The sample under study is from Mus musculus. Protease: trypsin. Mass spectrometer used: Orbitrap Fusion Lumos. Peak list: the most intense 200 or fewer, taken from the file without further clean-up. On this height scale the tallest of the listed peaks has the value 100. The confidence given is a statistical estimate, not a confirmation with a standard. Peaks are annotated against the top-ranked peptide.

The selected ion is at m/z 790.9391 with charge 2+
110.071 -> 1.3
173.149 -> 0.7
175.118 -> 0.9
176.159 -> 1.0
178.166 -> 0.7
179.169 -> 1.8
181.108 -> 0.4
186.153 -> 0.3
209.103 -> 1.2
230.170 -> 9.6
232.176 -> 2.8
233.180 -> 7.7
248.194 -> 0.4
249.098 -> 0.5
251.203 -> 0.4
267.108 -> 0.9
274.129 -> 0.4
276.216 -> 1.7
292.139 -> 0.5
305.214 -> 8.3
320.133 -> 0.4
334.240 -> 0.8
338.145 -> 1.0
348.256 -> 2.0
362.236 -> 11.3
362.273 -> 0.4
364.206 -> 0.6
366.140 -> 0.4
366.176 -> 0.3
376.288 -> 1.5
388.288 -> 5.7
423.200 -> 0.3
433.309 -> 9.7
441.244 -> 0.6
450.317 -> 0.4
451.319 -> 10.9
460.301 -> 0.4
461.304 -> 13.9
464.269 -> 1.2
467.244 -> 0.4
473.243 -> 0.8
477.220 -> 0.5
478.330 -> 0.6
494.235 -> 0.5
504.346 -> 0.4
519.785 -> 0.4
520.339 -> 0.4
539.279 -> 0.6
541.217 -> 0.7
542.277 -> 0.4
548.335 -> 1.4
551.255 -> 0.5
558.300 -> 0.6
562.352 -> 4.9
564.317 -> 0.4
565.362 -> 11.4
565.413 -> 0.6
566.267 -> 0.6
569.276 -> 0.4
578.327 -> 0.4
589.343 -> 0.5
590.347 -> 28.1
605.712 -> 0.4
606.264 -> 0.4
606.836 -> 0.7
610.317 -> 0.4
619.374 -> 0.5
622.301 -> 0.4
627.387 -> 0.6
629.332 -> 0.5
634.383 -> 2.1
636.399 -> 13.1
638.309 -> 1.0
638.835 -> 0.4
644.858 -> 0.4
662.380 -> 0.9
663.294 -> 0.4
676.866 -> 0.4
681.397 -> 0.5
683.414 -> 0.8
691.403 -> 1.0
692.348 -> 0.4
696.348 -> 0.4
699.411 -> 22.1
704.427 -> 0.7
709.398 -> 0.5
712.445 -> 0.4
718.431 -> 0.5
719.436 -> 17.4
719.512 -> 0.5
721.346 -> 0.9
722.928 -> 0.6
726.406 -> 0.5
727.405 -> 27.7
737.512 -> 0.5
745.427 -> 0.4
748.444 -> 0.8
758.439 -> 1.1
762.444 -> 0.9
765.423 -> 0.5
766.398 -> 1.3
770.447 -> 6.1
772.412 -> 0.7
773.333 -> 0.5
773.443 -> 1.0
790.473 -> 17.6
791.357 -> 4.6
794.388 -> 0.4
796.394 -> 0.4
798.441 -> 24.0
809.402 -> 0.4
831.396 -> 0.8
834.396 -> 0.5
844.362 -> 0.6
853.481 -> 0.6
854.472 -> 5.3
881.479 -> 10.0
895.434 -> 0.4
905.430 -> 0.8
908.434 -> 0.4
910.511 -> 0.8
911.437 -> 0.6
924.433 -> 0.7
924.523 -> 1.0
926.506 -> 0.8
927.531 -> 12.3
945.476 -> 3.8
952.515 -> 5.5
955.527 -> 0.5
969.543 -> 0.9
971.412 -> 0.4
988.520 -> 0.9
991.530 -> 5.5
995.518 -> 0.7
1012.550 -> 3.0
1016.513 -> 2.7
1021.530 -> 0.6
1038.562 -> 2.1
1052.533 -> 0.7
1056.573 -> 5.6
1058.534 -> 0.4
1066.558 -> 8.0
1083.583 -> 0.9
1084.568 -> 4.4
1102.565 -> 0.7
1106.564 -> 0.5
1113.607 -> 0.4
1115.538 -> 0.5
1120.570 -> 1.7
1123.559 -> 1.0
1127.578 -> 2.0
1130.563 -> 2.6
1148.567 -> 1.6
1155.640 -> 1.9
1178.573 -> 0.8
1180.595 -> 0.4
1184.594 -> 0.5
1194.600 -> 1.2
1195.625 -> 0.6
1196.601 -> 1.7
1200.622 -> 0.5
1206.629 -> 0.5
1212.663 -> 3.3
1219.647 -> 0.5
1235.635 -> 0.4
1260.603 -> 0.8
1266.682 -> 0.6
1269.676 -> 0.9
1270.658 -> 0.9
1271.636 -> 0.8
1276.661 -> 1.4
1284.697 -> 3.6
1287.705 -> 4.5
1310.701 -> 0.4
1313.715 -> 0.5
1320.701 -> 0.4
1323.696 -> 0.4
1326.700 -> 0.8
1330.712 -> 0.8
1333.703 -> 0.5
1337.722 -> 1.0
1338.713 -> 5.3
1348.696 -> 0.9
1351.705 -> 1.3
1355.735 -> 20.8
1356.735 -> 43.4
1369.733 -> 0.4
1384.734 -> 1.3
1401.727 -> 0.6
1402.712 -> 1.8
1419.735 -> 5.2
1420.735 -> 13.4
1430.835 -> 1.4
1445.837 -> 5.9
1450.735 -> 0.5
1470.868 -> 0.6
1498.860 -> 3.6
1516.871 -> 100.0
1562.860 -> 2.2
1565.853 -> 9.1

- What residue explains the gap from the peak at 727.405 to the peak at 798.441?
  The two peaks differ by 71.036; this matches alanine (A), residue mass 71.037.

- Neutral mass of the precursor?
  The m/z less the proton mass (1.00728), all multiplied by 2, is 1579.864 Da.

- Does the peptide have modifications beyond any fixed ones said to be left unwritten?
  Yes. The peptide carries the following: a TMTpro tag on the N-terminus, oxidation on M6 and a TMTpro tag on K9.

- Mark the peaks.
  451.319 [y1+ +K(tmtpro)], 565.362 [y2+ +N], 636.399 [y3+ +A], 854.472 [y5+ +AM(ox)], 991.530 [y6+ +H], 1120.570 [y7+ +E], 1219.647 [y8+ +V], 362.236 [b1+ +(tmtpro)-G], 461.304 [b2+ +V], 590.347 [b3+ +E], 727.405 [b4+ +H], 364.206 [b4++], 798.441 [b5+ +A], 945.476 [b6+ +M(ox)], 473.243 [b6++], 1016.513 [b7+ +A], 1130.563 [b8+ +N], 548.335 [y2-NH3+], 619.374 [y3-NH3+], 719.436 [y4-CH4SO+], 765.423 [y4-H2O+], 790.473 [y5-CH4SO+], 927.531 [y6-CH4SO+], 1056.573 [y7-CH4SO+], 1102.565 [y7-H2O+], 1155.640 [y8-CH4SO+], 709.398 [b4-H2O+], 881.479 [b6-CH4SO+], 952.515 [b7-CH4SO+], 1066.558 [b8-CH4SO+], 334.240 [a1+], 433.309 [a2+], 562.352 [a3+], 699.411 [a4+], 770.447 [a5+], 988.520 [a7+], 320.133 [internal-EHA-H2O], 338.145 [internal-EHA], 366.176 [internal-VEH], 110.071 [imm(H)], 305.214 [tag ion]

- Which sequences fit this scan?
  (tmtpro)-GVEHAM(ox)ANK(tmtpro) - 99%

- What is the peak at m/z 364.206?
  The ion b4++ gives the peak at m/z 364.206; it corresponds to the first 4 residues (GVEH), charge 2+.